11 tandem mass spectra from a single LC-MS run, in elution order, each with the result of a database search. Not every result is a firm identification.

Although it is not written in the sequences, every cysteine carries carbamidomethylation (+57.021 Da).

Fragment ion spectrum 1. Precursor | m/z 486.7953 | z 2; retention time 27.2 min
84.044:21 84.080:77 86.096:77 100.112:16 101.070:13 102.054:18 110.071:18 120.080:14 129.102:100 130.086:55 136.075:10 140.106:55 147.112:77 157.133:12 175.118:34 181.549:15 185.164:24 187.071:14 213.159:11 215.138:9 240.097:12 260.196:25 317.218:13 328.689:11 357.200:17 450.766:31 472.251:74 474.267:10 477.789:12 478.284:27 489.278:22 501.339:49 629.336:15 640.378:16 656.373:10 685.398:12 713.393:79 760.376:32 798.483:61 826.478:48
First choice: RLSDK(+56.03)GLK (confidence 90%)
Bonds covered: 4 of 7
Measured neutral mass: 971.576 Da
Interpreted peaks:
84.080 imm. K-NH3
86.096 imm. L/I
129.102 y(1)-H2O
130.086 y(1)-NH3
147.112 y(1)
260.196 y(2)
317.218 y(3)
328.689 b(5)++
357.200 b(6)++
472.251 b(4)
477.789 prec-H2O++
478.284 prec-NH3++
501.339 y(4)
656.373 b(5)
685.398 a(6)
713.393 b(6)
798.483 a(7)
826.478 b(7)

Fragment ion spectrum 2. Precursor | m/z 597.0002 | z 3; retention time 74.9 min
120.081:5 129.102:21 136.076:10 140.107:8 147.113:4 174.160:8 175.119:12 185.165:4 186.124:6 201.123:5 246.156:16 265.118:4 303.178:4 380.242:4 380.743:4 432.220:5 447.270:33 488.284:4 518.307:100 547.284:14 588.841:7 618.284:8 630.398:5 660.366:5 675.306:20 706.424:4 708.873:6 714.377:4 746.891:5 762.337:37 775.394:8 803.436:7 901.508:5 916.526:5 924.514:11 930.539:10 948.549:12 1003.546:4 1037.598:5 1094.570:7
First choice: K(+56.03)TKPYIQVDIGGGQTK (confidence 30%); else KTK(+56.03)PYIQVDIGGGQTK (confidence 5%); else something unlisted (confidence 65%)
Measured neutral mass: 1787.979 Da
Interpreted peaks, assuming the first:
129.102 y(1)-H2O
136.076 imm. Y
147.113 y(1)
547.284 y(6)
660.366 y(7)
775.394 y(8)

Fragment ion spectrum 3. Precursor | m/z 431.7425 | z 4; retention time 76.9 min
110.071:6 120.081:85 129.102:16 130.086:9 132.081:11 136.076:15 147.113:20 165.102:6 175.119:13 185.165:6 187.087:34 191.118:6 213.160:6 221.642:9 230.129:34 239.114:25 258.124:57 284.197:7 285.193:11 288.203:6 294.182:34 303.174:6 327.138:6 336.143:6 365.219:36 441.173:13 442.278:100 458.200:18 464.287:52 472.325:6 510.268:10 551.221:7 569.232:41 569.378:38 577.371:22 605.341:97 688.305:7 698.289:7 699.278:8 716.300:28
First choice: FQDTDGKHLLPK(+56.03)IR (confidence 40%); else something unlisted (confidence 60%)
Measured neutral mass: 1722.941 Da
Interpreted peaks:
110.071 imm. H
120.081 imm. F
175.119 y(1)
258.124 b(2)-H2O
285.193 y(4)++
288.203 y(2)
472.325 y(3)
569.378 y(4)

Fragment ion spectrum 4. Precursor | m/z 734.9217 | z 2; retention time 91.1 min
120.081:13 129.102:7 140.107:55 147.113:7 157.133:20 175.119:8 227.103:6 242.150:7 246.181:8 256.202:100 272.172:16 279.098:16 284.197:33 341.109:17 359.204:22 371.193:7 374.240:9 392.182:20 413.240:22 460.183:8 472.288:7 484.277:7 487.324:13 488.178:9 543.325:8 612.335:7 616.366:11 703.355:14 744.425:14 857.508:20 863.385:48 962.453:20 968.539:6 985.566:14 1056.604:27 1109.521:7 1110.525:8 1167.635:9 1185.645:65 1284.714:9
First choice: K(+56.03)VEAQLQELQVK (confidence 90%)
Bonds covered: 11 of 11
Measured neutral mass: 1467.829 Da
Interpreted peaks:
129.102 y(1)-H2O
147.113 y(1)
157.133 a(1)
242.150 int. QL
246.181 y(2)
256.202 a(2)
284.197 b(2)
371.193 int. LQE
374.240 y(3)
413.240 b(3)
484.277 b(4)
487.324 y(4)
612.335 b(5)
616.366 y(5)
744.425 y(6)
857.508 y(7)
968.539 y(8)-NH3
985.566 y(8)
1056.604 y(9)
1167.635 y(10)-H2O
1185.645 y(10)
1284.714 y(11)

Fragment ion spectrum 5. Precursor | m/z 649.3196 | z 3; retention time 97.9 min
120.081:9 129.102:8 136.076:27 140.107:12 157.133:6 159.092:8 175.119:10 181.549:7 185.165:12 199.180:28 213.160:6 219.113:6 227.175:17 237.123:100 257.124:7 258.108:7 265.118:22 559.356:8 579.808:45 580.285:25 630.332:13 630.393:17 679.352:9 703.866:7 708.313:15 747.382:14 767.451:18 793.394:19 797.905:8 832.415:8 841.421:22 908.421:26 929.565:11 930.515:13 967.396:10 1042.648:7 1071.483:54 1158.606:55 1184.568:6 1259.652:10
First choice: TYSTSFTPMYHAVTK(+56.03)R (confidence 85%); else something unlisted (confidence 15%)
Bonds covered: 11 of 15
Measured neutral mass: 1944.937 Da
Interpreted peaks:
120.081 imm. F
136.076 imm. Y
175.119 y(1)
237.123 a(2)
265.118 b(2)
559.356 y(4)
579.808 y(9)++
630.332 y(10)++
630.393 y(5)
703.866 y(11)++
747.382 y(12)++
767.451 y(6)
797.905 y(13)++
832.415 y(14)-H2O++
841.421 y(14)++
930.515 y(7)
1158.606 y(9)
1259.652 y(10)

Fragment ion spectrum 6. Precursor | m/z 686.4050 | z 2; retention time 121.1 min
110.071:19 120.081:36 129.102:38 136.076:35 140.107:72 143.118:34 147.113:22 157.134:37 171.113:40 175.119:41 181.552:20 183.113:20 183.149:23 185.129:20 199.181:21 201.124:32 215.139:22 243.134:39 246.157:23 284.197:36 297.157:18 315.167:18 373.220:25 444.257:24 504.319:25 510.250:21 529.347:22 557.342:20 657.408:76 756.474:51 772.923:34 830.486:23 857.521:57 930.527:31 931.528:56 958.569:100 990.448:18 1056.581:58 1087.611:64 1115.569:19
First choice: GLLETTVQK(+56.03)VAR with an M+1 precursor (confidence 90%)
Bonds covered: 9 of 11
Measured neutral mass: 1370.795 Da (M+1 peak)
Interpreted peaks:
143.118 a(2)
171.113 b(2)
175.119 y(1)
246.157 y(2)
284.197 b(3)
529.347 y(4)
657.408 y(5)
756.474 y(6)
857.521 y(7)
958.569 y(8)
1087.611 y(9)

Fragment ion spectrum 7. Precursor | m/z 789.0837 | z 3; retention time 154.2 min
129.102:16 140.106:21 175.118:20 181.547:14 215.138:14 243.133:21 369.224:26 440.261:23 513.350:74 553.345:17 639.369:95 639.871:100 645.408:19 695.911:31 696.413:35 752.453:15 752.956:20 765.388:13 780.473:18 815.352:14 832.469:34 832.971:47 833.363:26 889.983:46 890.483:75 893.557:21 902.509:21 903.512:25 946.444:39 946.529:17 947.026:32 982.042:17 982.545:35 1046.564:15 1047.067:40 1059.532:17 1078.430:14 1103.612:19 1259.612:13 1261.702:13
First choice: AGLNCSTENMPIK(+56.03)INLIAPPR (confidence 40%); else something unlisted (confidence 60%)
Measured neutral mass: 2364.229 Da
Interpreted peaks:
175.118 y(1)
369.224 y(3)
440.261 y(4)
553.345 y(5)
780.473 y(7)
893.557 y(8)
1078.430 b(10)

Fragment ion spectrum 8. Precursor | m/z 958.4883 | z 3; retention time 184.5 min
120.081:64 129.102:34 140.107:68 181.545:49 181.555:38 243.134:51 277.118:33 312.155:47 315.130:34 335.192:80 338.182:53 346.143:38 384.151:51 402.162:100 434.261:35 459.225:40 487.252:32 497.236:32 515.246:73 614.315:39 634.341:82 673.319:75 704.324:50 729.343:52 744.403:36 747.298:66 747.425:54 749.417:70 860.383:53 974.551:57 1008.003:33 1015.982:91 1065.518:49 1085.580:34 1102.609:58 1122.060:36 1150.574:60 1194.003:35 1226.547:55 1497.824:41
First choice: IEFEGQPVDFVDPNK(+56.03)QNLIAEVSTK (confidence 40%); else something unlisted (confidence 60%)
Measured neutral mass: 2872.443 Da
Interpreted peaks:
120.081 imm. F
129.102 y(1)-H2O
243.134 b(2)
312.155 int. PVD
315.130 int. EGQ
335.192 y(3)
434.261 y(4)
459.225 int. PVDF
634.341 y(6)
673.319 int. PVDFVD
704.324 b(6)
747.425 y(7)
749.417 y(13)++
974.551 y(9)
1085.580 y(19)++
1102.609 y(10)
1497.824 y(13)

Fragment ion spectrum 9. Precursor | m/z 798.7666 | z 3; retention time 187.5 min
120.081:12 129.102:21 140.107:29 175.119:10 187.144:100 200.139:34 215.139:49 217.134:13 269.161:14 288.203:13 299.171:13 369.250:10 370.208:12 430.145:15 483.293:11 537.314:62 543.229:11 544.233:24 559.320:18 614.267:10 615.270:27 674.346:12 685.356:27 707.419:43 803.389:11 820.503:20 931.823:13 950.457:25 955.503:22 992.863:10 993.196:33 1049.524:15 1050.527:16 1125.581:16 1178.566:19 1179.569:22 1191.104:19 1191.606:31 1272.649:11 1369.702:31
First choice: EMAGDNK(+56.03)LLGQFTLIGIPPAPR (confidence 35%); else something unlisted (confidence 65%)
Measured neutral mass: 2393.278 Da
Interpreted peaks:
120.081 imm. F
175.119 y(1)
269.161 y(5)++
537.314 y(5)
707.419 y(7)
820.503 y(8)

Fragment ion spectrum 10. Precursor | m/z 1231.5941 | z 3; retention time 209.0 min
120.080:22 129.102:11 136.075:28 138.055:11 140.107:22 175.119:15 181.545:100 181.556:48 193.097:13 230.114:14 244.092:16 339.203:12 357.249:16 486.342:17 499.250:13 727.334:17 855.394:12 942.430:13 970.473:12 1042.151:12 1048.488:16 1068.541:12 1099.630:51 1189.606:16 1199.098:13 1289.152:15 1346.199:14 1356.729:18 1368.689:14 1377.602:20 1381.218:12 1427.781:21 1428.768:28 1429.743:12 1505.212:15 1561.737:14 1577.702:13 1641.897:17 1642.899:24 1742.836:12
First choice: TQDQDEN(+0.98)VALEACEFWLTLAEQPICKDVLVR with an M+1 precursor (confidence 65%); else TQDQ(+0.98)DENVALEACEFWLTLAEQPICKDVLVR with an M+1 precursor (confidence 15%); else TQDQDENVALEACEFWLTLAEQPICKDVLVR with an M+2 precursor (confidence 5%)
Measured neutral mass: 3691.760 Da (M+1 peak)
Interpreted peaks, assuming the first:
120.080 imm. F
175.119 y(1)
230.114 b(2)
339.203 int. QPI
486.342 y(4)
1099.630 y(9)
1289.152 y(21)++
1356.729 y(11)
1381.218 y(23)++
1427.781 y(12)
1641.897 y(14)
1642.899 y(14) M+1

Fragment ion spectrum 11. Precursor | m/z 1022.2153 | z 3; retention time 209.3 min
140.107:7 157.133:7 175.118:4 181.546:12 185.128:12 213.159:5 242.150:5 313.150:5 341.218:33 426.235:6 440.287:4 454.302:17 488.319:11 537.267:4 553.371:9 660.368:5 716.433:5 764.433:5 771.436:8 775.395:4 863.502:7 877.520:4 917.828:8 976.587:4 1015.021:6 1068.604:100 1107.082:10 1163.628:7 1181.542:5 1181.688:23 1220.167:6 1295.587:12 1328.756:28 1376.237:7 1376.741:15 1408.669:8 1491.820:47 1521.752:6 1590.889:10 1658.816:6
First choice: LAEPSQLLK(+56.03)SAIVHLINYQDDAELATR (confidence 90%)
Bonds covered: 14 of 26
Measured neutral mass: 3063.624 Da
Interpreted peaks:
157.133 a(2)
175.118 y(1)
185.128 b(2)
313.150 int. PSQ
341.218 int. LIN
426.235 int. PSQL
660.368 y(6)
775.395 y(7)
917.828 y(24)+++
1015.021 y(18)++
1107.082 y(19)++
1163.628 y(20)++
1181.542 y(10)
1220.167 y(21)++
1295.587 y(11)
1376.237 y(24)++
1376.741 y(24)++ M+1
1408.669 y(12)
1521.752 y(13)
1658.816 y(14)

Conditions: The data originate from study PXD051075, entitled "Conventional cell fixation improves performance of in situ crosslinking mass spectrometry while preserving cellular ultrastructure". The study's record names Escherichia coli and Homo sapiens. Sample details: strain: A549; material: cells; treatment: 4% formaldehyde fixation; dose: 1 mM labeling reagent; time: 30 min labeling; medium: Ham's F-12K with 10% FBS. The proteins had been digested by trypsin. The spectra come from Orbitrap Eclipse, and fragmentation was by HCD.